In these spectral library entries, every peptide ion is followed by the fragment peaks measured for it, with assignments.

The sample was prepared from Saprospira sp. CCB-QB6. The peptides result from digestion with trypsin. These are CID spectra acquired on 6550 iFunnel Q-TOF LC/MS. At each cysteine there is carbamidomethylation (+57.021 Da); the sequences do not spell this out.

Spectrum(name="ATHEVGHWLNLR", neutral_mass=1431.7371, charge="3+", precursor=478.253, masses=[86.093, 95.059, 110.070, 132.081, 145.097, 154.095, 158.090, 159.090, 167.091, 175.116, 228.130, 255.148, 267.106, 271.175, 280.634, 317.159, 339.205, 348.167, 352.678, 373.675, 402.241, 415.211, 419.729, 420.886, 420.919, 421.237, 423.195, 436.891, 439.192, 445.712, 448.754, 497.773, 515.330, 560.250, 562.804, 589.210, 600.281, 616.392, 701.409, 895.492], heights=[9, 13, 100, 11, 13, 15, 12, 48, 10, 23, 10, 8, 20, 18, 20, 15, 12, 12, 10, 13, 17, 8, 9, 21, 10, 12, 22, 8, 20, 10, 11, 13, 32, 11, 9, 9, 9, 10, 21, 13], assignment=["", "", "imm H", "", "a2", "", "y1-NH3", "imm W", "", "y1", "", "", "int. HE", "y2-NH3", "", "", "", "", "", "", "y3", "", "", "y10+++", "", "", "int. HEVG", "", "b4", "", "", "y8++", "y4", "", "", "", "", "", "y5", "y7"])
Estimated probability: 0.99